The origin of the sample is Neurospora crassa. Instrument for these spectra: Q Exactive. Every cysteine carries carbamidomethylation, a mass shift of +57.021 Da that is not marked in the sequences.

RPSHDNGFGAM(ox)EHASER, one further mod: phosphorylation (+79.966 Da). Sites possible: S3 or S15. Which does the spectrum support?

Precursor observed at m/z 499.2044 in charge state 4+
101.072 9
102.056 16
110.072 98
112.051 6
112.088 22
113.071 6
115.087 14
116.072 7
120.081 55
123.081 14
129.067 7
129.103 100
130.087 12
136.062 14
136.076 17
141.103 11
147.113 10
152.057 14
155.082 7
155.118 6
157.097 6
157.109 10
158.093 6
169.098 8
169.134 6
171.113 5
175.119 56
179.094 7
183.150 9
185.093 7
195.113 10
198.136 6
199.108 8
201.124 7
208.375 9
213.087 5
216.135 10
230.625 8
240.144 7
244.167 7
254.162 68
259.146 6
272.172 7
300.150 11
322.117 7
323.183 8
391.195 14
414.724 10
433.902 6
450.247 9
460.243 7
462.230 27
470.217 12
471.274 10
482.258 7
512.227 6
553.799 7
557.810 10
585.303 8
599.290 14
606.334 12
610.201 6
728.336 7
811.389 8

The fragment evidence, y3 at 391.195, y4 at 462.230 and y5 at 599.290, agrees with S3 but not with S15. The modification lies on S3, hence RPS(ph)HDNGFGAM(ox)EHASER.

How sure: 99%
Peaks accounted for: 101.072 = GA-CO internal | 102.056 = immonium E | 110.072 = immonium H | 112.088 = immonium R-NH3 | 120.081 = immonium F | 129.067 = GA internal | 157.109 = y1-H2O | 158.093 = y1-NH3 | 175.119 = y1 | 230.625 = b4-H3PO4++ | 254.162 = b2 | 300.150 = y5++ | 323.183 = b3-H3PO4 | 391.195 = y3 | 460.243 = b4-H3PO4 | 462.230 = y4 | 599.290 = y5 | 728.336 = y6